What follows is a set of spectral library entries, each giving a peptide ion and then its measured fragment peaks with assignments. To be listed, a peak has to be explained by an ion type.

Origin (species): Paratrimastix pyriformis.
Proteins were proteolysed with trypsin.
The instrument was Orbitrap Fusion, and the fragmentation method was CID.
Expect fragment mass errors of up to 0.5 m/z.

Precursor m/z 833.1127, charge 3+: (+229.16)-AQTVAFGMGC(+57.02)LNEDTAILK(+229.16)
1005.38   100.0 "b17^2"
489.35   66.7 "y2"
376.37   46.7 "y1"
602.41   35.0 "y3"
913.27   31.8 "b15^2"
948.84   30.8 "b16^2"
805.21   27.4 "b13^2"
904.56   19.9 "b7"
629.31   18.1 "b4"
490.41   14.3 "y2+i"
996.43   12.9 "b17-H2O^2 or b17-NH3^2"
700.29   12.6 "b5"
847.45   12.6 "b6"
603.39   12.4 "y3+i"
1035.60   11.9 "b8"
673.43   11.2 "y4"
1036.80   8.7 "b8+i"
848.57   7.6 "b6+i"
889.52   7.2 "y6"
377.33   6.8 "y1+i"
701.48   6.7 "b5+i"
630.43   5.5 "b4+i"
774.41   5.5 "y5"
1365.82   4.4 "b11"
1132.70   4.4 "y8"
626.81   4.2 "b10^2"
1366.79   3.7 "b11+i"
1018.55   3.4 "y7"
546.91   3.4 "b9^2"
1133.62   3.2 "y8+i"
674.63   3.1 "y4+i"
1092.60   3.1 "b9"
452.84   3.1 "b7^2"
Match confidence: confident

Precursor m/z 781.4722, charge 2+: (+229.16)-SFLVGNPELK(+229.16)
715.49   100.0 "y4"
886.48   94.8 "y6"
847.64   82.1 "b6"
676.33   73.4 "b4"
577.26   64.9 "b3"
772.67   59.1 "parent-H2O^2"
985.76   49.4 "y7"
489.33   34.3 "y2"
464.26   31.0 "b2"
1073.67   30.3 "b8"
733.48   27.8 "b5"
376.21   25.5 "y1"
1098.80   20.8 "y8"
829.51   19.9 "y5"
1186.75   15.7 "b9"
549.33   13.0 "a3"
1245.86   13.0 "y9"
819.54   11.8 "a6"
317.22   10.4 "b1"
648.47   8.4 "a4"
436.24   8.3 "a2"
578.35   6.0 "b3+i"
812.33   5.6 "y5-NH3"
618.29   4.0 "y3"
490.26   3.6 "y2+i"
Match confidence: confident

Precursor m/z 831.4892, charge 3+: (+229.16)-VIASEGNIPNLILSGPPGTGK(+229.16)
669.60   100.0 "b11^2"
785.41   96.0 "y6"
393.46   84.0 "y6^2"
1013.61   57.3 "b8"
782.74   56.6 "b13^2"
725.78   46.2 "b12^2"
786.55   44.9 "y6+i"
1014.69   42.2 "b8+i"
842.49   37.7 "y7"
929.48   22.0 "y8"
433.25   18.9 "y2"
1031.04   18.2 "b19^2"
845.65   16.5 "b15-H2O^2 or y15-NH3^2"
843.39   14.7 "y7+i"
740.39   14.4 "y13^2"
1708.07   13.2 "b15"
767.49   9.9 "y6-H2O"
688.21   9.7 "y5"
1042.58   8.8 "y9"
854.49   8.6 "b15^2 or y15^2"
930.59   8.2 "y8+i"
421.87   7.8 "y7^2"
534.32   5.9 "y3"
591.31   5.7 "y4"
900.46   5.2 "b7"
434.28   4.9 "y2+i"
Match confidence: confident